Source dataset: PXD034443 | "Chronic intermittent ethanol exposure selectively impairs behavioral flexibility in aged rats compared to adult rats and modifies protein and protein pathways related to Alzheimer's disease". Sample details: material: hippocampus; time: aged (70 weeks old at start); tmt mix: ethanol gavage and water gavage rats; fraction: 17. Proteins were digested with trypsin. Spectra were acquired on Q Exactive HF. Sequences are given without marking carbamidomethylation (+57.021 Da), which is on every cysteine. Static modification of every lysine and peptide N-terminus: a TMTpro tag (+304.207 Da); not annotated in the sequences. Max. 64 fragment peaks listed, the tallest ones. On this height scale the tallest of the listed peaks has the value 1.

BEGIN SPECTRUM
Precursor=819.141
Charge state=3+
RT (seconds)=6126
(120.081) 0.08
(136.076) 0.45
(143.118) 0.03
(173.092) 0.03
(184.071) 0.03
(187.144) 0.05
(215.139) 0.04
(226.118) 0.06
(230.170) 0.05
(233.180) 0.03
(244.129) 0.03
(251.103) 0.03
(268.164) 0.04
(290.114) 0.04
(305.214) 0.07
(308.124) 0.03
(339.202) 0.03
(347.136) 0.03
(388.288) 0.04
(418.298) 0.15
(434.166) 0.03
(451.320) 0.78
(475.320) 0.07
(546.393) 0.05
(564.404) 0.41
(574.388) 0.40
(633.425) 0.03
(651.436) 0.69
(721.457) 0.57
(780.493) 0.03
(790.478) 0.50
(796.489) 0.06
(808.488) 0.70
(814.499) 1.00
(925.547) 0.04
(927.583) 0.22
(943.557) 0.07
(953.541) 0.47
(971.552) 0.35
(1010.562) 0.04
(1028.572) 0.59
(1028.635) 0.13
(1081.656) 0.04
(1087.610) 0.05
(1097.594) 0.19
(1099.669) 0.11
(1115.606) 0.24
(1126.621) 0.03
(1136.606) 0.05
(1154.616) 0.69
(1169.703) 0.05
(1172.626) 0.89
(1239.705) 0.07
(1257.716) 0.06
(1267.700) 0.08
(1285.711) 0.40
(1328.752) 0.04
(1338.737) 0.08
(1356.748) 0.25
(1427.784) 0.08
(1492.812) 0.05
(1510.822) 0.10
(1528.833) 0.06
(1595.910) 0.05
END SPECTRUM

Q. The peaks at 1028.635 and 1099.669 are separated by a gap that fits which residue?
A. Observed 71.034, residue mass 71.037, matched to alanine (A).

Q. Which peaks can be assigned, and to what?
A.
| m/z | ion |
|---|---|
| 120.081 | immonium F |
| 136.076 | immonium Y |
| 173.092 | int(AT) |
| 187.144 | int(TL-CO) |
| 215.139 | int(TL) |
| 226.118 | int(AAT-H2O) |
| 244.129 | int(AAT) |
| 251.103 | int(SY) |
| 290.114 | int(SYG-H2O) |
| 305.214 | whole tag |
| 308.124 | int(SYG) |
| 418.298 | b1 |
| 451.320 | y1 |
| 475.320 | b2 |
| 546.393 | a3 |
| 564.404 | y2 |
| 574.388 | b3 |
| 633.425 | y3-H2O |
| 651.436 | y3 |
| 721.457 | b4 |
| 780.493 | a5 |
| 790.478 | b5-H2O |
| 796.489 | y4-H2O |
| 808.488 | b5 |
| 814.499 | y4 |
| 927.583 | y5 |
| 943.557 | a6 |
| 953.541 | b6-H2O |
| 971.552 | b6 |
| 1010.562 | b7-H2O |
| 1028.572 | b7 |
| 1028.635 | y6 |
| 1081.656 | y7-H2O |
| 1087.610 | a8 |
| 1097.594 | b8-H2O |
| 1099.669 | y7 |
| 1115.606 | b8 |
| 1154.616 | b9-H2O |
| 1172.626 | b9 |
| 1257.716 | a10 |
| 1267.700 | b10-H2O |
| 1285.711 | b10 |
| 1328.752 | a11 |
| 1338.737 | b11-H2O |
| 1356.748 | b11 |
| 1427.784 | b12 |
| 1510.822 | b13-H2O |
| 1528.833 | b13 |

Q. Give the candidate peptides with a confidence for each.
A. IGVFSYGSGLAATLYSLK
Reliability: confident

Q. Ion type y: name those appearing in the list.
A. y1, y2, y3, y4, y5, y6 and y7.

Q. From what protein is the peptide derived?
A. Hydroxymethylglutaryl-CoA synthase, cytoplasmic (Hmgcs1, P17425), residues 370 to 387.

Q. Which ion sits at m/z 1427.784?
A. m/z 1427.784 = b12; the first 12 residues (IGVFSYGSGLAA), charge 1+.